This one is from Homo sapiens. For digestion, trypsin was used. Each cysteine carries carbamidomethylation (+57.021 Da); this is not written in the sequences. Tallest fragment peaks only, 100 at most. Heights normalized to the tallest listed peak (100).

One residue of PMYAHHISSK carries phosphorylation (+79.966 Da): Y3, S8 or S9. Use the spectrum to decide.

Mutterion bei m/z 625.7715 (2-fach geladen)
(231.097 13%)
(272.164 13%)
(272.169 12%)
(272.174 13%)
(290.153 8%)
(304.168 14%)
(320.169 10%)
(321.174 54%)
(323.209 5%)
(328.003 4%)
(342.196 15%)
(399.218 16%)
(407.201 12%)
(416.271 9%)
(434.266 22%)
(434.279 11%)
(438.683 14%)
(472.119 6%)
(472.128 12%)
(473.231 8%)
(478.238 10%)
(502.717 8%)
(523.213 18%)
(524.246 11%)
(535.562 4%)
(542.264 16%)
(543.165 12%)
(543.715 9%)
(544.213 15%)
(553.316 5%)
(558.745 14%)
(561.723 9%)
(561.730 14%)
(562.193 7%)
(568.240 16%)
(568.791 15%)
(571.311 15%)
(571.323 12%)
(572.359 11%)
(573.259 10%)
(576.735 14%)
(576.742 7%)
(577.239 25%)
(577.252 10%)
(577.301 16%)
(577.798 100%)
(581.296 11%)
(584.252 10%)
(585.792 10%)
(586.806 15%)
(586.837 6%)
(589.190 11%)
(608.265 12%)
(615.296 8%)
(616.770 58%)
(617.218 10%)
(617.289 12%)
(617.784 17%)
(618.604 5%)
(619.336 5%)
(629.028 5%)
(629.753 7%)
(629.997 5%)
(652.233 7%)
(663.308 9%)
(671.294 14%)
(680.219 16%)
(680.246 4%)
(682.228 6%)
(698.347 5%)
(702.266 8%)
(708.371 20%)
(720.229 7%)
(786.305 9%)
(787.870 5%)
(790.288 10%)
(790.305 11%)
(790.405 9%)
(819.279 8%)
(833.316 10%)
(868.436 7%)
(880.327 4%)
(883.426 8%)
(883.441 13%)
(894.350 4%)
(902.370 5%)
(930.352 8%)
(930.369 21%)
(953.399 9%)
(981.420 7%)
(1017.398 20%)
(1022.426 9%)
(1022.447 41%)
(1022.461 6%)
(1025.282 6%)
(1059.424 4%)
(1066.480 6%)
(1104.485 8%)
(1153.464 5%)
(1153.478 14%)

Y3 fits y(3) at 321.174, y(4) at 434.266 and b(7) at 930.369; the alternative, S8, fails to. It is Y3, and not S9, that fits y(3) at 321.174, y(4) at 434.266 and b(7) at 930.369. The modification resides on Y3; written in full, PMY(ph)AHHISSK.

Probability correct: 99%
Marked peaks: 321.174 -> y(3), 434.266 -> y(4), 472.128 -> b(3), 502.717 -> y(8)-H2O++, 543.165 -> b(4), 543.715 -> b(9)-H2O++, 553.316 -> y(5)-H2O, 568.240 -> y(9)-H2O++, 571.323 -> y(5), 577.252 -> y(9)++, 589.190 -> internal Y(ph)AHH, 616.770 -> precursor-H2O++, 652.233 -> a(5), 680.219 -> b(5), 708.371 -> y(6), 902.370 -> a(7), 930.369 -> b(7), 1017.398 -> b(8), 1022.447 -> y(8), 1153.478 -> y(9)